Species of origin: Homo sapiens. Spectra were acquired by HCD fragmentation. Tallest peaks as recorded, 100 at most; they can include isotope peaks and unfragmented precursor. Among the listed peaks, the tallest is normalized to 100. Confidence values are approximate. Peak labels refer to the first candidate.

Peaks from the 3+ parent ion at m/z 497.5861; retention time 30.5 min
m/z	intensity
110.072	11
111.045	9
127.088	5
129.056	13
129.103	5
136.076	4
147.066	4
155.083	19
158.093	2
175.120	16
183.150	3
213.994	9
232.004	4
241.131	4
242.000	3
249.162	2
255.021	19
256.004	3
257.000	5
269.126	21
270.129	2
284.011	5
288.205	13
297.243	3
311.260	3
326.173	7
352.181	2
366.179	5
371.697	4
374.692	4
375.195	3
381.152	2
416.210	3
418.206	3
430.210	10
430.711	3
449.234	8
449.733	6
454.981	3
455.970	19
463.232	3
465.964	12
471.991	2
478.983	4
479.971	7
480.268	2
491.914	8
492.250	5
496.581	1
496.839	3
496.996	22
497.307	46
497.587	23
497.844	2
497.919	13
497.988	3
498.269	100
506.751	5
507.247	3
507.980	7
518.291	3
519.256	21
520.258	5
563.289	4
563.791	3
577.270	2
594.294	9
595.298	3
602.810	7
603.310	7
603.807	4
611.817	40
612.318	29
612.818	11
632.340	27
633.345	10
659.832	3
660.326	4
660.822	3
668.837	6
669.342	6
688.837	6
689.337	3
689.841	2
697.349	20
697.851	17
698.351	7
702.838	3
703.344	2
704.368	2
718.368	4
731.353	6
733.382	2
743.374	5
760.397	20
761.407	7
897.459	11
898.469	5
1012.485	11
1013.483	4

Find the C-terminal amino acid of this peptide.
Arginine, i.e. R.

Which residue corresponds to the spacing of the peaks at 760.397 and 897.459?
Subtraction gives 137.062, which matches the residue mass of histidine (H) (137.059).

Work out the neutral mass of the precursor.
1489.736 Da, the result of (m/z minus 1.00728) times 3.

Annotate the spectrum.
m/z 175.120: y1+ +R
m/z 418.206: y3+ +NE
m/z 519.256: y4+ +T
m/z 632.340: y5+ +I
m/z 760.397: y6+ +Q
m/z 897.459: y7+ +H
m/z 449.234: y7++
m/z 1012.485: y8+ +D
m/z 506.751: y8++
m/z 563.289: y9++ +L
m/z 611.817: y10++ +P
m/z 668.837: y11++ +N
m/z 697.349: y12++ +G
m/z 155.083: b2+ +PG
m/z 269.126: b3+ +N
m/z 366.179: b4+ +P
m/z 594.294: b6+ +LD
m/z 731.353: b7+ +H
m/z 430.210: b8++ +Q
m/z 158.093: y1-NH3+
m/z 743.374: y6-NH3+
m/z 371.697: y6-H2O++
m/z 602.810: y10-H2O++
m/z 603.310: y10-NH3++
m/z 659.832: y11-H2O++
m/z 660.326: y11-NH3++
m/z 688.837: y12-NH3++
m/z 577.270: b6-NH3+
m/z 127.088: a2+
m/z 241.131: a3+
m/z 491.914: precursor-NH3+++
m/z 497.587: precursor+++
m/z 326.173: internal PLD
m/z 381.152: internal DHQ
m/z 463.232: internal PLDH
m/z 110.072: imm H
m/z 270.129: b3+ 13C
m/z 430.711: b8++ 13C
m/z 449.733: y7++ 13C
m/z 492.250: precursor-NH3+++ 13C
m/z 497.919: precursor+++ 13C
m/z 507.247: y8++ 13C
m/z 520.258: y4+ 13C
m/z 563.791: y9++ 13C
m/z 595.298: b6+ 13C
m/z 603.807: y10-NH3++ 13C
m/z 612.318: y10++ 13C
m/z 612.818: y10++ 13C2
m/z 633.345: y5+ 13C
m/z 660.822: y11-NH3++ 13C
m/z 669.342: y11++ 13C
m/z 689.337: y12-NH3++ 13C
m/z 689.841: y12-NH3++ 13C2
m/z 697.851: y12++ 13C
m/z 698.351: y12++ 13C2
m/z 761.407: y6+ 13C
m/z 898.469: y7+ 13C
m/z 1013.483: y8+ 13C

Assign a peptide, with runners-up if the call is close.
- PGNPLDHQITNER (confident)